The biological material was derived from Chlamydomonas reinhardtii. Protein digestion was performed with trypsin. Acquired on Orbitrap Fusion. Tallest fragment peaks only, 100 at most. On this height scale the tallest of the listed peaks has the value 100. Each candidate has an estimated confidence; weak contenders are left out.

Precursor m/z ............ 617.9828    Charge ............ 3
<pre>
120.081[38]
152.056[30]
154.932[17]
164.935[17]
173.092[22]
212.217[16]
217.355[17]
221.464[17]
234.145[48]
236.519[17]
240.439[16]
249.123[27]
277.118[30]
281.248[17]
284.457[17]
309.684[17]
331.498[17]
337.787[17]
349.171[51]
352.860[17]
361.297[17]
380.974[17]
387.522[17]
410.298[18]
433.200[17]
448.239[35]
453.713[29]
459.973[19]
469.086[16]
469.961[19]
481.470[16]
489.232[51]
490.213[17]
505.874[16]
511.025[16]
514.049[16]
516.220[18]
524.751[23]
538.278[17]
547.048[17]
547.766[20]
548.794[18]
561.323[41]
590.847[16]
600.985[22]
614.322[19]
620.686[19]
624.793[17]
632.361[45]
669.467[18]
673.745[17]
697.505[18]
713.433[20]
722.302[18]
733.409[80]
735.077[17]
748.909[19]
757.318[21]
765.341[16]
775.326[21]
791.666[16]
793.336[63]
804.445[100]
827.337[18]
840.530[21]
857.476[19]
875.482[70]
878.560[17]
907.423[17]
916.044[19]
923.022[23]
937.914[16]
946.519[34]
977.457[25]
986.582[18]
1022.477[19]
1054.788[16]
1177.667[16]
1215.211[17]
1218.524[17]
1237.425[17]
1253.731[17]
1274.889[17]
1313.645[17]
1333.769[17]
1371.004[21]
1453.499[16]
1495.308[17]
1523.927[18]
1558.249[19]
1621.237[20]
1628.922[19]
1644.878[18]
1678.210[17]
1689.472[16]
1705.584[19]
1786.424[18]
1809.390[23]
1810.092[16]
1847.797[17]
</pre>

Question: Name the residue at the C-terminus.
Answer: Lysine, K.

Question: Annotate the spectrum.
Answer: 234.15 y2 +SK | 349.17 y3 +D | 448.24 y4 +V | 561.32 y5 +L | 632.36 y6 +A | 733.41 y7 +T | 804.45 y8 +A | 875.48 y9 +A | 946.52 y10 +A | 277.12 b2 +FE | 722.30 b6 | 793.34 b7 +A | 977.46 b9 +LA | 857.48 y9-H2O | 775.33 b7-H2O | 249.12 a2 | 765.34 a7 | 120.08 imm(F)

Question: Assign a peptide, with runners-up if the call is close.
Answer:
* FENTTEALAAATALVDSK - almost certain

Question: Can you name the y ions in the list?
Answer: y2, y3, y4, y5, y6, y7, y8, y9 and y10.